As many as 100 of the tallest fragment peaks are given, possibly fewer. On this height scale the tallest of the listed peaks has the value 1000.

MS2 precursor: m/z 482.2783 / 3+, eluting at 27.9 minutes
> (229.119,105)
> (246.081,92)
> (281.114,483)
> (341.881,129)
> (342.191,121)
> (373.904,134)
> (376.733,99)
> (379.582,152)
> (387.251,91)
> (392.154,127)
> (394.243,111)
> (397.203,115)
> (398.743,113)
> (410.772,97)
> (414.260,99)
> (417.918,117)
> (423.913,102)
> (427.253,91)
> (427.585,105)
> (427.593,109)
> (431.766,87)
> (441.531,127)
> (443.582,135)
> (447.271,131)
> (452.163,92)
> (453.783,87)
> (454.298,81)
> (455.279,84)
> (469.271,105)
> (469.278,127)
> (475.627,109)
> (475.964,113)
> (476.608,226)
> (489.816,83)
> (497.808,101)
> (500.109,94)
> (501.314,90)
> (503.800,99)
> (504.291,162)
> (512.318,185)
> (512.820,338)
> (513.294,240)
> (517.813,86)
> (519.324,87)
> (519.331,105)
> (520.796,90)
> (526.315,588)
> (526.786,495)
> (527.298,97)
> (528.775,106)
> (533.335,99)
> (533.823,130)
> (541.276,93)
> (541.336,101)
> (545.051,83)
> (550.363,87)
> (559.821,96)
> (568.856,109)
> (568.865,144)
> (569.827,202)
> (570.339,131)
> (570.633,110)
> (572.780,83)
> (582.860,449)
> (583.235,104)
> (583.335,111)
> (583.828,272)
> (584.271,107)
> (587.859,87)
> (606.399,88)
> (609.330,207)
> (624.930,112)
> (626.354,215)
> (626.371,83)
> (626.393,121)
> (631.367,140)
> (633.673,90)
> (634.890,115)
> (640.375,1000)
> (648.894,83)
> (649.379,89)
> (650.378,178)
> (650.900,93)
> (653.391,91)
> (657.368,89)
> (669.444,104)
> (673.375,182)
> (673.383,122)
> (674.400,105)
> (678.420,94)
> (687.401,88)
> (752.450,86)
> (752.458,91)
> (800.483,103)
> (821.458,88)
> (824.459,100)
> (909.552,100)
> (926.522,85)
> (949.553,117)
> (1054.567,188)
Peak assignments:
m/z 281.114: y2
m/z 376.733: b6^2
m/z 397.203: int(KHM)
m/z 476.608: p-NH3^3
m/z 526.315: b8^2
m/z 582.860: b9^2
m/z 609.330: y9^2
m/z 631.367: b10-H2O^2
m/z 640.375: b10^2
m/z 673.375: y10^2
m/z 752.458: b6
m/z 821.458: y6
m/z 949.553: y7
What it could be:
  VKHMKKWILDF (0.99)
PTMs: none | Monoisotopic mass: 1443.8061 Da | Error: +4.8 ppm | Intensity explained: 27% | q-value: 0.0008 | From protein: Lysosomal Pro-X carboxypeptidase (Prcp, Q7TMR0) | Location: 476-486 | Taxon: Mus musculus | Precursor neutral mass: 1443.813 Da | Order not fixed by the main ion series: H3-M4, W7-I8

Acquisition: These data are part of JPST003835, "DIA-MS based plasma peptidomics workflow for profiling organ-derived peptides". organism=Mus musculus. Conditions of this sample: material: liver; extract: endogenous peptide extract. The peptides went into the measurement without being digested by a protease. Instrument for these spectra: timsTOF HT.